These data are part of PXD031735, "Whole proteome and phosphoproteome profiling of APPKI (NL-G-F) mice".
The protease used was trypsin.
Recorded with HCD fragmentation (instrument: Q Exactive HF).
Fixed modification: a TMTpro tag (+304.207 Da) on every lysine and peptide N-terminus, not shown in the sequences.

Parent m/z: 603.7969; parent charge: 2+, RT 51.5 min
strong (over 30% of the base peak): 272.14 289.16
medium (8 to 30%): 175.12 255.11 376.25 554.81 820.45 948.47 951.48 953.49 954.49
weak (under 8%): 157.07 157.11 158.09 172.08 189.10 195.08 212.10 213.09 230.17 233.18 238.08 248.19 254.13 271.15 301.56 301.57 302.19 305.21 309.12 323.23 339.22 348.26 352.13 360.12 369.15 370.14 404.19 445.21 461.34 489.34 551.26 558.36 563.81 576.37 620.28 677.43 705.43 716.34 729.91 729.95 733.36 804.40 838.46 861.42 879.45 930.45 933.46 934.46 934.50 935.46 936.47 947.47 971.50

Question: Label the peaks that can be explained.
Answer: y1 (175.12) | y2 (289.16) | y3 (404.19) | y4 (551.26) | b1 (376.25) | b2 (489.34) | y1-H2O (157.11) | y1-NH3 (158.09) | y2-H2O (271.15) | y2-NH3 (272.14) | y5-H3PO4 (620.28) | y6-H3PO4 (733.36) | b3-H3PO4 (558.36) | b4-H3PO4 (705.43) | b5-H3PO4 (820.45) | b6-H3PO4 (934.50) | a1 (348.26) | a2 (461.34) | prec-H3PO4++ (554.81) | intact tag (305.21)

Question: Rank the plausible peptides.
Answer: ALS(ph)FDNR
How sure: near certain, 99%
Alternatives: none